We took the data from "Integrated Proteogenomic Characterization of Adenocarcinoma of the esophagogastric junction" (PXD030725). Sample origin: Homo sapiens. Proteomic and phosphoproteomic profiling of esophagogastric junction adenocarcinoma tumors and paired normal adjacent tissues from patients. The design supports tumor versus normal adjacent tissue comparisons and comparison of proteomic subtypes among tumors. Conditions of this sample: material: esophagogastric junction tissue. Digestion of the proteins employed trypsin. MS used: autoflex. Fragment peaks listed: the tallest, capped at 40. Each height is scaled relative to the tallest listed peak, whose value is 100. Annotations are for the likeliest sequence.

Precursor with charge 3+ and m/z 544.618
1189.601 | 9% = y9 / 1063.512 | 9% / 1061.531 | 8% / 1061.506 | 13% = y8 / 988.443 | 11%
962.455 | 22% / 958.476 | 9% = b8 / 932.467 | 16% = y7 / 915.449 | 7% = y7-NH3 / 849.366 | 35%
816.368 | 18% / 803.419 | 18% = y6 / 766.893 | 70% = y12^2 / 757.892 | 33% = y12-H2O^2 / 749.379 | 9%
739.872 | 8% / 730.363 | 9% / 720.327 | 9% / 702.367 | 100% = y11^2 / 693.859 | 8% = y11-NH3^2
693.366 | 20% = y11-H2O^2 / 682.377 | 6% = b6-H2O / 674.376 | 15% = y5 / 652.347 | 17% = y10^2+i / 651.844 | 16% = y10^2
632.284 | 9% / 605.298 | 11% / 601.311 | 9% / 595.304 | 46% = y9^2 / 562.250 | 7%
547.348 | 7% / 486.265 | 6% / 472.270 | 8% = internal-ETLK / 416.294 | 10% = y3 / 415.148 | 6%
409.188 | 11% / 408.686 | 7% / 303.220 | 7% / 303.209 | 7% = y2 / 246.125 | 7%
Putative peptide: VETLKEEEEELKR
Conf.: confident, 99%
Calculated mass: 1630.8414 Da | Share of listed intensity explained: 66% | Bonds covered: 10 of 12 | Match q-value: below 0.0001 | Precursor neutral mass: 1630.832 Da | Residues whose order the peaks leave open: K12-R13